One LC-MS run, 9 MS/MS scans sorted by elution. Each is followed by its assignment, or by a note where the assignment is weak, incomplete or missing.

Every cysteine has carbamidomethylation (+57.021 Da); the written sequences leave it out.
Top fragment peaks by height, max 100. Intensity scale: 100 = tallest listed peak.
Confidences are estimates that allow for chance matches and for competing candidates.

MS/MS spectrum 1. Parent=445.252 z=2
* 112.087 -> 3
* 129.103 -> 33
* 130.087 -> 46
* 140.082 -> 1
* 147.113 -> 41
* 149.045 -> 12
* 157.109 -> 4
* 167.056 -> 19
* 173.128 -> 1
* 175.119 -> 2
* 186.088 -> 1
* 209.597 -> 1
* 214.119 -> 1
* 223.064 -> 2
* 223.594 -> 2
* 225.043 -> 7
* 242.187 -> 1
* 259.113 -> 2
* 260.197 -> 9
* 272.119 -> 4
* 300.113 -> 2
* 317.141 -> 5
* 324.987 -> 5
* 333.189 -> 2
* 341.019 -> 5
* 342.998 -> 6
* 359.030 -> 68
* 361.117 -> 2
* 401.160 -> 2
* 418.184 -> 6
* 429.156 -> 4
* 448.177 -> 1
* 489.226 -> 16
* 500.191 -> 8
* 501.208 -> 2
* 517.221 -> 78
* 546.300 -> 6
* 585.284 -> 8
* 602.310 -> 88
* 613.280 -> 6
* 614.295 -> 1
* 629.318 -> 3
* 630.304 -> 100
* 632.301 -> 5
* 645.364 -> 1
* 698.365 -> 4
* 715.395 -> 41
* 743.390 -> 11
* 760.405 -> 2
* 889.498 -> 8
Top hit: RCEALIK 50%
Fragment ions:
imm. R-NH3: 112.087
y1-H2O: 129.103
y1-NH3: 130.087
y1: 147.113
y2-H2O: 242.187
b4(2+): 259.113
y2: 260.197
b2-NH3: 300.113
b2: 317.141
CEA internal: 361.117
a3: 418.184
b3-NH3: 429.156
a4: 489.226
b4-NH3: 500.191
b4: 517.221
a5: 602.310
b5-NH3: 613.280
b5: 630.304
a6: 715.395
b6: 743.390
p: 889.498

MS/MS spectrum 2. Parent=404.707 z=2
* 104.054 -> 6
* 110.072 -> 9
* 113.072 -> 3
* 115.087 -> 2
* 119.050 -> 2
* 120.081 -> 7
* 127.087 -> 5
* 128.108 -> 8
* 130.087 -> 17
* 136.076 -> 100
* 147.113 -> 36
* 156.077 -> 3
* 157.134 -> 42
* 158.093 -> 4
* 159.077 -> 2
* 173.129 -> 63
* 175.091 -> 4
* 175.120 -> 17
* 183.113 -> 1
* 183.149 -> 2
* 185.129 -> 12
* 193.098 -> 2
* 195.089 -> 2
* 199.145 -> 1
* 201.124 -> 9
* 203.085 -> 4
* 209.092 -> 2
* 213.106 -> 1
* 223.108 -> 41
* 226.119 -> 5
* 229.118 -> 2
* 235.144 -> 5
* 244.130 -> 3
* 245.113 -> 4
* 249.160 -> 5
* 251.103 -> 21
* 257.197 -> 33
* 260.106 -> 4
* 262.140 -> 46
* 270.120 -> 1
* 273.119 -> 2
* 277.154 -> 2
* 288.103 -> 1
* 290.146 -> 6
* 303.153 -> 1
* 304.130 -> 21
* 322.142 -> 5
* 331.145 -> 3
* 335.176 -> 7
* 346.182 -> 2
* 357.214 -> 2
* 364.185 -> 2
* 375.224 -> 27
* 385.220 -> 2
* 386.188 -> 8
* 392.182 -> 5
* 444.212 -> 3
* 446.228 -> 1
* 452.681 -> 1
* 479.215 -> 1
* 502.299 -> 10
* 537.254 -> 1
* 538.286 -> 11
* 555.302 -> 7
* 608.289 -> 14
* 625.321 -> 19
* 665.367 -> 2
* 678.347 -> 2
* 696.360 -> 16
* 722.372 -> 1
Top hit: SIAMAGMK 40%
Fragment ions:
imm. M: 104.054
y1-NH3: 130.087
y1: 147.113
a2: 173.129
b2-H2O: 183.113
b2: 201.124
MAG internal: 260.106
AMAG internal: 331.145
y3: 335.176
y5: 537.254
y6: 608.289
Likely also present: LASYLDK/2 at m/z 405.23, with b2 185.129, y2 262.140, y3 375.224, y4 538.286, y5 625.321, y6 696.360

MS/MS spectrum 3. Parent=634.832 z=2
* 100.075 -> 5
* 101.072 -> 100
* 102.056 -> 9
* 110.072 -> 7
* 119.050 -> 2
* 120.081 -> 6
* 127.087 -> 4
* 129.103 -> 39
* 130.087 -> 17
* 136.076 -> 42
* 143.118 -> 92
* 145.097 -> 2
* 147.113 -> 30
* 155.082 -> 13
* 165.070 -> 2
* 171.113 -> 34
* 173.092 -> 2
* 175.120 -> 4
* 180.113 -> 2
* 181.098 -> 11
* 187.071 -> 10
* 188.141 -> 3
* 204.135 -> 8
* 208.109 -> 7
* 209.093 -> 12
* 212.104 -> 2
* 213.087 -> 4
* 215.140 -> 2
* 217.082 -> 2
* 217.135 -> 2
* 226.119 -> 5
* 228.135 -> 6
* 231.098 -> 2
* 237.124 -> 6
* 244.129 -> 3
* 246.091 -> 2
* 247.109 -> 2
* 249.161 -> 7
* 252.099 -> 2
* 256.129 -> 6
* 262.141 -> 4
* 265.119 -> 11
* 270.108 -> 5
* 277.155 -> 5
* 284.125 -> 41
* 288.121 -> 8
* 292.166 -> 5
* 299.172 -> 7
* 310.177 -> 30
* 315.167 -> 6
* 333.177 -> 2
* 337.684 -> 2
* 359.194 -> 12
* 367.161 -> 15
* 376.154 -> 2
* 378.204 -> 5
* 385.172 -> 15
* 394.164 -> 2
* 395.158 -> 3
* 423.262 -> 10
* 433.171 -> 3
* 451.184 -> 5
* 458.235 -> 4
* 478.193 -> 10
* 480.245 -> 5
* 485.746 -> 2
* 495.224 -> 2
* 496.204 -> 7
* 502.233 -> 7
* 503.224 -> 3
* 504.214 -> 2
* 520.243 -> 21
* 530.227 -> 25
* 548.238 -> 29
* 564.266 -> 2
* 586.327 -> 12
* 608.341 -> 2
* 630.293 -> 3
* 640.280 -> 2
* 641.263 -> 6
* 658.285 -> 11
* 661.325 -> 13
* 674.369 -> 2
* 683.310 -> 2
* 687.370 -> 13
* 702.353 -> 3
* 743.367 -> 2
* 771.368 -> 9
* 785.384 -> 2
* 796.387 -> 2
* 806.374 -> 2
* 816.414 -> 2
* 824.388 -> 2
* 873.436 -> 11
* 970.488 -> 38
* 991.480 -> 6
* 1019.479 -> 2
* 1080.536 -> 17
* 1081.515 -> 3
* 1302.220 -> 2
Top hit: LNPQTEYIYK 80%
Fragment ions:
imm. Q: 101.072
imm. E: 102.056
y1-H2O: 129.103
y1-NH3: 130.087
imm. Y: 136.076
y1: 147.113
b2: 228.135
y2-H2O: 292.166
y2: 310.177
y3: 423.262
y4: 586.327
y6: 816.414
Likely also present: ATERPFTSEYDKFEGK/3 at m/z 635.64, with b2 173.092, y2 204.135, y3 333.177, b4 458.235, y4 480.245, y5 608.341, b6 702.353, b9 1019.479

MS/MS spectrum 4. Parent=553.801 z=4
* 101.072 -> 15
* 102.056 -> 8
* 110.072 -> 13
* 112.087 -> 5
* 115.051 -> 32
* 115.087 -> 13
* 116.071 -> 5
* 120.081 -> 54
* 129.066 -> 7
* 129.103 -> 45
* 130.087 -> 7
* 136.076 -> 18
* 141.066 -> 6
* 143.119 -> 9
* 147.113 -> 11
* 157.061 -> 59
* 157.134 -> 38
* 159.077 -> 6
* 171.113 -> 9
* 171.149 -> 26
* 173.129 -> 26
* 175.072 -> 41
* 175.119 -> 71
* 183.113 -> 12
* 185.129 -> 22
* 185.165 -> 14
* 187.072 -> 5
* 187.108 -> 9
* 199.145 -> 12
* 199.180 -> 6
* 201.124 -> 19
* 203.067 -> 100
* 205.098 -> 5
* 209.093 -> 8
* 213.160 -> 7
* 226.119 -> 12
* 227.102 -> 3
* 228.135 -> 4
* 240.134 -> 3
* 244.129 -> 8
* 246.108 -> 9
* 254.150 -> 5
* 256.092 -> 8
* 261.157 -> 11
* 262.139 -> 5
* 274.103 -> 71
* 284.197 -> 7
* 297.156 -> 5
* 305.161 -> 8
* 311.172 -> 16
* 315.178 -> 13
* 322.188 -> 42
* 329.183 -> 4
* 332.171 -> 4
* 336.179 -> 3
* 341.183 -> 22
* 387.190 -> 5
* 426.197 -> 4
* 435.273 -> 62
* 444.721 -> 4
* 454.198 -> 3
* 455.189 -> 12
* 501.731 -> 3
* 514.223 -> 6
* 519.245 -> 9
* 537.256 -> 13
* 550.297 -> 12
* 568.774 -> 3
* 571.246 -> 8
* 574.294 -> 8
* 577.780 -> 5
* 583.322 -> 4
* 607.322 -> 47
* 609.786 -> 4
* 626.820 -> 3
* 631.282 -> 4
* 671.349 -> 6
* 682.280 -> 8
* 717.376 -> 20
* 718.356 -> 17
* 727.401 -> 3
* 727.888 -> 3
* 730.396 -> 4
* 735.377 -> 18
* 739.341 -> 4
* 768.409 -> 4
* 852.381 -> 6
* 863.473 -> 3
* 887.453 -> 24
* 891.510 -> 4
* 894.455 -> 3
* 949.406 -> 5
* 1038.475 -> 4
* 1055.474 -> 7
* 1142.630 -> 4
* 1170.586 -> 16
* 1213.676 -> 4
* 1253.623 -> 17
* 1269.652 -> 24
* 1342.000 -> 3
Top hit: GAVTVVGGGDSVAAVNKFHLADK 90%
Modified residues: none; Matched intensity: 14%; Residues the ladder does not order: G1-A2, V5-V12, A14-K17, H19-A21
Fragment ions:
a2: 101.072
imm. H: 110.072
imm. F: 120.081
b2: 129.066
y1-H2O: 129.103
y1-NH3: 130.087
y1: 147.113
b3: 228.135
y2-H2O: 244.129
y2: 262.139
b4-H2O: 311.172
b4: 329.183
y5: 583.322
y6: 730.396
y10: 1142.630
y11: 1213.676

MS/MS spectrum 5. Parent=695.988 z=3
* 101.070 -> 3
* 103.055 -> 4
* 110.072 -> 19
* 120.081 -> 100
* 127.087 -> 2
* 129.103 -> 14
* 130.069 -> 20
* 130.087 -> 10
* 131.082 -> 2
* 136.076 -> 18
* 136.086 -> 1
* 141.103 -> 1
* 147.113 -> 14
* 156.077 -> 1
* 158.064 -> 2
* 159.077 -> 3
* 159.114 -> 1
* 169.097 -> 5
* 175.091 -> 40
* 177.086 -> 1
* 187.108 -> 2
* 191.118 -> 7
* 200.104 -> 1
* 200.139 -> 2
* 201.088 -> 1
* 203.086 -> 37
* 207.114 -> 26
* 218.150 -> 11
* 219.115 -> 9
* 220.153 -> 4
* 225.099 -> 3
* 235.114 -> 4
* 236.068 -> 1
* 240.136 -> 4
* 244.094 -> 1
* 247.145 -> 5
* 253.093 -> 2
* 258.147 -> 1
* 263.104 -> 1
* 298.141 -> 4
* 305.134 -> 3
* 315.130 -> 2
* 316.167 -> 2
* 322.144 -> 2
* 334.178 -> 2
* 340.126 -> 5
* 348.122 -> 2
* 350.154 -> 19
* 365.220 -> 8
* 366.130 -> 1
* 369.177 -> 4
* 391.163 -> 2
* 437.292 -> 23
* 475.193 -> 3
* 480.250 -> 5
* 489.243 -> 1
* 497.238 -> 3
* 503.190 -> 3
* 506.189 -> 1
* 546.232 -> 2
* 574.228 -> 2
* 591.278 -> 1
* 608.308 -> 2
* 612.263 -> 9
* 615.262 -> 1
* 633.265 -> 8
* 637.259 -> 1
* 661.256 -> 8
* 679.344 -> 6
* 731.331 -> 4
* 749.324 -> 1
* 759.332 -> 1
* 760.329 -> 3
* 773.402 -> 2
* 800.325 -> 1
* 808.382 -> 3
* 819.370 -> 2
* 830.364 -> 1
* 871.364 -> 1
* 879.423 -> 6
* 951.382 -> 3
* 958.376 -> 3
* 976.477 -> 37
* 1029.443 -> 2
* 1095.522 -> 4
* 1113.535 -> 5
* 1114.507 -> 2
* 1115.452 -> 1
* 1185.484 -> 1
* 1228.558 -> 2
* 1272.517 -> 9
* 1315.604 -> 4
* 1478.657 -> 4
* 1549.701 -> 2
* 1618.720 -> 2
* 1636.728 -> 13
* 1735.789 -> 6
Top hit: not identified
Several fragments fit a peptide of similar m/z: MAFVSAYSDHPAEAQDFAK/3 at m/z 695.65, with y1 147.113, b2 203.086, y2 218.150, b3 350.154, y3 365.220, y5 608.308, y6 679.344, y7 808.382, y8 879.423, y9 976.477, y10 1113.535, y11 1228.558, y13 1478.657, y14 1549.701, y15 1636.728, y16 1735.789

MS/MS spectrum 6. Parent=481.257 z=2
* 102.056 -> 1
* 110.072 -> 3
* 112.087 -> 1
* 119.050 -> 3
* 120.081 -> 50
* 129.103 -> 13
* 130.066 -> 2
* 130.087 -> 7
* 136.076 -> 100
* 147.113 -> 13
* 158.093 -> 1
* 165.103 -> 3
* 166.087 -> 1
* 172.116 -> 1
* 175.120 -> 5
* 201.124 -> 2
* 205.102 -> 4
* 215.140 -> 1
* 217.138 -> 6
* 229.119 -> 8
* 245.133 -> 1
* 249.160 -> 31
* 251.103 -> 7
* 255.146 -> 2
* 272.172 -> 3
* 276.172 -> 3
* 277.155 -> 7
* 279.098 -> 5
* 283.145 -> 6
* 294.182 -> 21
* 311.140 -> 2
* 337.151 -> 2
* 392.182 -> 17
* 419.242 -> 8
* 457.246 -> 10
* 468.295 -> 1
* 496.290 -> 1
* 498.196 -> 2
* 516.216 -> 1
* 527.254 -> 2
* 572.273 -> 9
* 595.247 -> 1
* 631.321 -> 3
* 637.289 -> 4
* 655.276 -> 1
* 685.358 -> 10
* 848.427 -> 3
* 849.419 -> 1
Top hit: LYIDYFK 95%
Modified residues: none; Matched intensity: 83%; Residues the ladder does not order: none
Fragment ions:
imm. F: 120.081
y1-H2O: 129.103
y1-NH3: 130.087
imm. Y: 136.076
y1: 147.113
ID-CO internal: 201.124
ID internal: 229.119
a2: 249.160
DY-CO internal: 251.103
y2-H2O: 276.172
b2: 277.155
DY internal: 279.098
YF-CO internal: 283.145
y2: 294.182
YF internal: 311.140
YID internal: 392.182
y3: 457.246
y4: 572.273
y5: 685.358
y6: 848.427

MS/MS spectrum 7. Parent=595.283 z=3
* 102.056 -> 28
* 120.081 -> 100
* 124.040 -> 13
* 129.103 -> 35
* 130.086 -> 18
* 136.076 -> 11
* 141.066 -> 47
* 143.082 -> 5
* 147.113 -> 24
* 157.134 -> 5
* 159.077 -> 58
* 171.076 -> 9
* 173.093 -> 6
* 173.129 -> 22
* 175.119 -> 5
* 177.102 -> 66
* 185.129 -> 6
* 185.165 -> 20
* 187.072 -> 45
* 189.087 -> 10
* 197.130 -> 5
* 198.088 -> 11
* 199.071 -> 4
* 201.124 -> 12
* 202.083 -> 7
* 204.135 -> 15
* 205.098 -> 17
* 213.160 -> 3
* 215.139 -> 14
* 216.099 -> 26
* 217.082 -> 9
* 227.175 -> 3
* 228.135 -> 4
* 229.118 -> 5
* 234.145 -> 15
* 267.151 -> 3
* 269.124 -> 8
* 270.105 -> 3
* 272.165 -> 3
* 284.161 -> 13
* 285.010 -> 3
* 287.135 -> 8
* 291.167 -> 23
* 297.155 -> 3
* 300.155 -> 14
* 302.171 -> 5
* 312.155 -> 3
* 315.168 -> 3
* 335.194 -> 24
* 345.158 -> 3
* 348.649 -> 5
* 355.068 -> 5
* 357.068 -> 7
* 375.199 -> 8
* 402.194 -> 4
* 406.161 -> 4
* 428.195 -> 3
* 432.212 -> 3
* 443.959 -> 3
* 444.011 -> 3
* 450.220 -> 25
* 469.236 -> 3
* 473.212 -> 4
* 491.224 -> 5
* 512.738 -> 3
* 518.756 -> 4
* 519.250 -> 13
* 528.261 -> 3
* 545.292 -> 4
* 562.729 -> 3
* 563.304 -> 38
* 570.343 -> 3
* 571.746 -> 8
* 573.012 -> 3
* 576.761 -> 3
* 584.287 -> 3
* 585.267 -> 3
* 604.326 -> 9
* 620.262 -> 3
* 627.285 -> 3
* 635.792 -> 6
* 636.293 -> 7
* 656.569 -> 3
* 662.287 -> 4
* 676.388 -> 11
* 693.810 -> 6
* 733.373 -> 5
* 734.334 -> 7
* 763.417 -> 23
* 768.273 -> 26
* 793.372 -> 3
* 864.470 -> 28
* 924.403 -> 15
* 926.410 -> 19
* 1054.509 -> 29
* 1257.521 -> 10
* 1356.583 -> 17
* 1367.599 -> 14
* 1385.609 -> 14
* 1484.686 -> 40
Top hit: no confident match
Several fragments fit a peptide of similar m/z: GFNTAINSLTSILDTSK/3 at m/z 594.65, with y1 147.113, b2 205.098, y2 234.145, y3 335.194, y4 450.220, b5 491.224, y5 563.304, y6 676.388, y7 763.417, y8 864.470

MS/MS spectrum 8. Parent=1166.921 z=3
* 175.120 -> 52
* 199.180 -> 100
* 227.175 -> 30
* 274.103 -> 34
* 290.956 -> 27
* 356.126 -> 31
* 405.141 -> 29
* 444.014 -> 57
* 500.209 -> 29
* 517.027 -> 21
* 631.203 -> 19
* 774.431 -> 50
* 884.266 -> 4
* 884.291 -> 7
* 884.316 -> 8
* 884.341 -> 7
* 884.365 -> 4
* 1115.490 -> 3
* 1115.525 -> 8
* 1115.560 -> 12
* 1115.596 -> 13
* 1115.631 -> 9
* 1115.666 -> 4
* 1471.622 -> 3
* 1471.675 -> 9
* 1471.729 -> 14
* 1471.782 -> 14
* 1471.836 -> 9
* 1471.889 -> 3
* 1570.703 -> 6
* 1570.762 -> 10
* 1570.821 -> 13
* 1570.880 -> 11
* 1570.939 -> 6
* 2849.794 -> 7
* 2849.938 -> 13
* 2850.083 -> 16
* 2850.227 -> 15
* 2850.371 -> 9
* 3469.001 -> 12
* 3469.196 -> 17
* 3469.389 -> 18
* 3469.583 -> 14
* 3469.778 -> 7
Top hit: IITDGMNEMAIGAAQINNAVQEVNNITQQNKR 60%
Fragment ions:
y1: 175.120
a2: 199.180
b2: 227.175
TDG internal: 274.103
y6: 774.431
y9: 1115.596
y12: 1471.782
y13: 1570.821
y26-H2O: 2850.371

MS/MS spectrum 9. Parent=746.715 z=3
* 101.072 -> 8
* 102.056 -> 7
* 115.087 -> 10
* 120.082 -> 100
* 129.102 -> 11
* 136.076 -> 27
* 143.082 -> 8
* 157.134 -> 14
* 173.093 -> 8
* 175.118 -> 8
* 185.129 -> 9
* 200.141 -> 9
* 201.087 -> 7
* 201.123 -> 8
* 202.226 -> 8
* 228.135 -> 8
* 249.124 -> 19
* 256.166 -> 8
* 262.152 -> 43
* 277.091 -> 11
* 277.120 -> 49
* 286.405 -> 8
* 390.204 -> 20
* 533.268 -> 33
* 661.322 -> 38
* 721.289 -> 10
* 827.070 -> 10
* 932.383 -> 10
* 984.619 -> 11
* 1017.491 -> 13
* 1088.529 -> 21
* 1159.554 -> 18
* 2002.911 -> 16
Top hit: not identified
Several fragments fit a peptide of similar m/z: FELAYNGVAIAAENLQAAESR/3 at m/z 746.38, with y1 175.118, y2 262.152, b2 277.120, b3 390.204, y5 533.268, y6 661.322, y9 1017.491, y10 1088.529

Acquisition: Proteins were digested with trypsin. Acquisition instrument: Q Exactive.